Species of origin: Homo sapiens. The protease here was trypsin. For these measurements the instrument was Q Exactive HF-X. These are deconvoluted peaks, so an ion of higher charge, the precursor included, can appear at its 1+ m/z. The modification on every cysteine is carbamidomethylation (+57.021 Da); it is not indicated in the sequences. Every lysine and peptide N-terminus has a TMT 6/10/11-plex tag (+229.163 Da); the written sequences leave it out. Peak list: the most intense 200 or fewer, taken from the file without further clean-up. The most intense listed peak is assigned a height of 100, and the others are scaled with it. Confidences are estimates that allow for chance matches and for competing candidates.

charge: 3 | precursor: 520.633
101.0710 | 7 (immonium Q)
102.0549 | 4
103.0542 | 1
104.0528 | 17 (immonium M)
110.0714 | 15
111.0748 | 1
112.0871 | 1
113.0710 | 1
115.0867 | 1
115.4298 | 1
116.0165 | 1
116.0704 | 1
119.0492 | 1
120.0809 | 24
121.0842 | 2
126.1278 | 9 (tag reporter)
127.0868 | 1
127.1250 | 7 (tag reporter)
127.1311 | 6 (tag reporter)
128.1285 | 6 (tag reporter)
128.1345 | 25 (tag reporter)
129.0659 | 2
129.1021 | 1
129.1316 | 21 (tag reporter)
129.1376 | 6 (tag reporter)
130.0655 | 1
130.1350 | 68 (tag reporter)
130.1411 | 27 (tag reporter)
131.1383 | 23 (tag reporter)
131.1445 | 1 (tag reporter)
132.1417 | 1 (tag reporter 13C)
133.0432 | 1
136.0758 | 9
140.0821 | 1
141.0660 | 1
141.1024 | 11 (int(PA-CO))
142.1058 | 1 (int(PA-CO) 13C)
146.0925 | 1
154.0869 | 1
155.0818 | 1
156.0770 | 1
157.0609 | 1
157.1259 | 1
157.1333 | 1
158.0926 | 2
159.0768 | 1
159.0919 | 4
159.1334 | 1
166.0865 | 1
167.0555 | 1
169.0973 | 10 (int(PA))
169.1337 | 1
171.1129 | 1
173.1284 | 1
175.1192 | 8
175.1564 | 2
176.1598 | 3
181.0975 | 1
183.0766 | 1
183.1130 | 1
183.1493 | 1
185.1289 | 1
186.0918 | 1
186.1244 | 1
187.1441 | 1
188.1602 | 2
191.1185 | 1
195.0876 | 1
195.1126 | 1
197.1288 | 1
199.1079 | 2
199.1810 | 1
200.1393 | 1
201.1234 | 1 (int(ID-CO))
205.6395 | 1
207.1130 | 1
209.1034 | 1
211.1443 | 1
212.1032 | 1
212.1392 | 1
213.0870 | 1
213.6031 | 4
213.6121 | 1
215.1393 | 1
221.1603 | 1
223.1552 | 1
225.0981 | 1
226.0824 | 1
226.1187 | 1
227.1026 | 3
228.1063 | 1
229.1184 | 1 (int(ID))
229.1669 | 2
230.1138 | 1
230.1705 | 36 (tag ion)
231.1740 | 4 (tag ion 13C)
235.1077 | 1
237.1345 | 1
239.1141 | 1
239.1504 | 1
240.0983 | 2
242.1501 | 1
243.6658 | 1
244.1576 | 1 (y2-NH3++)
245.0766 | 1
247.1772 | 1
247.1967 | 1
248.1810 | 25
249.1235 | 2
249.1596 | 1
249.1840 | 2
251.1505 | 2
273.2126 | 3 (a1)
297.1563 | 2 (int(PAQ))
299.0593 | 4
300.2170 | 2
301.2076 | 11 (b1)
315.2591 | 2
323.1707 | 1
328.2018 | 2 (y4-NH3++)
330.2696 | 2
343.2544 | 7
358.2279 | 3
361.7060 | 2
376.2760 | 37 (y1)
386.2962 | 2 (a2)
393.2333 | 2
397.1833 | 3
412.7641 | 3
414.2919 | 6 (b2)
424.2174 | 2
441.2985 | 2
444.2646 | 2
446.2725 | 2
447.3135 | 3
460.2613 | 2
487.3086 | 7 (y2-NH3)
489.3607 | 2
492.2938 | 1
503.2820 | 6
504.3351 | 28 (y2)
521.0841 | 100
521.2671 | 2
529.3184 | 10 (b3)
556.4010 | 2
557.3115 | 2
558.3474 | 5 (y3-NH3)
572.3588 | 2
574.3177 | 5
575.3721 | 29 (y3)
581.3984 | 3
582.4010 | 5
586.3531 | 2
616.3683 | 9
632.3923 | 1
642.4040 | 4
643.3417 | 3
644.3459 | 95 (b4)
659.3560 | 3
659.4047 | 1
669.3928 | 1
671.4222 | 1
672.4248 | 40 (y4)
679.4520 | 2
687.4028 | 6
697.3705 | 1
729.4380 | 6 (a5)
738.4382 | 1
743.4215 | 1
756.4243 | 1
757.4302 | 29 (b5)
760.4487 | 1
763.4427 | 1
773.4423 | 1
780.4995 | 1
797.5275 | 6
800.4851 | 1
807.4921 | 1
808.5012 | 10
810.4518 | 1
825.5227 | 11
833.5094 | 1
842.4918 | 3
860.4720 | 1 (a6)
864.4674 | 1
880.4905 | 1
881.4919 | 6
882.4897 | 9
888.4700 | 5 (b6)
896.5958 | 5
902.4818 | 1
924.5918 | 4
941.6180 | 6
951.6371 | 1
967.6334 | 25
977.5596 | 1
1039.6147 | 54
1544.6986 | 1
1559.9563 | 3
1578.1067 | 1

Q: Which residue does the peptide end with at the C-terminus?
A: K, that is, lysine.

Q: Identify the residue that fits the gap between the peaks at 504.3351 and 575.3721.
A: gap=71.0370; residue=alanine (A); residue mass=71.0371

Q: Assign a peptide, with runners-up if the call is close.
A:
1. AIDDLMPAQK [99%]